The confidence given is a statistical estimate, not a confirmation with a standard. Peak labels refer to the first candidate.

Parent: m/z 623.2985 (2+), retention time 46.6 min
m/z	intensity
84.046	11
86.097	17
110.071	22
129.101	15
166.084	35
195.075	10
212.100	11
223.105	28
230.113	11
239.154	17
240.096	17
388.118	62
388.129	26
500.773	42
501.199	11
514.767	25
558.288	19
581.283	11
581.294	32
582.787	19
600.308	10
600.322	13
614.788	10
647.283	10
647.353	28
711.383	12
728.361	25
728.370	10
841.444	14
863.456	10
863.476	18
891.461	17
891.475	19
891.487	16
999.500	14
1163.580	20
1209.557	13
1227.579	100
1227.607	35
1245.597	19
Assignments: L/I immonium (86.097) | y1 (166.084) | y2 (223.105) | a2 (230.113) | b2-H2O (240.096) | b3-NH3 (388.118) | b4-NH3 (501.199) | y5 (581.294) | precursor-NH3++ (614.788) | b5-H2O (647.283) | y6 (728.361) | y7 (841.444)
First choice: QEM[Oxidation]LFKETGF (almost certain, 99%)
Molecular formula: C56H84N12O18S
Monoisotopic mass: 1244.5747 Da
Intensity explained: 32%
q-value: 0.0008
Stretches of unproven order: Q1-M3, K6-T8

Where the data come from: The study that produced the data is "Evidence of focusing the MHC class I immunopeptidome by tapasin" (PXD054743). Organism(s): Homo sapiens. The study asks whether the peptide-editing chaperone tapasin focuses the MHC class I peptide repertoire toward high-affinity ligands. MHC class I peptides were eluted from 721.220 cells engineered to express tapasin and one of three closely related allomorphs: HLA-B*44:02 (tapasin dependent), HLA-B*44:05 (tapasin independent) or HLA-B*44:05 W147A (tapasin dependent). The peptides of each line were fractionated into pools and analysed by mass spectrometry. Experimental condition: strain: LCL 721.220; material: B-lymphoblast cell line; genotype: HLA-B*44:05 with tapasin; extract: MHC class I immunoaffinity purified peptides, acid eluted; fraction: 4. Keep in mind that nobody digested this sample with a protease before measuring it. These spectra were measured on TripleTOF 5600.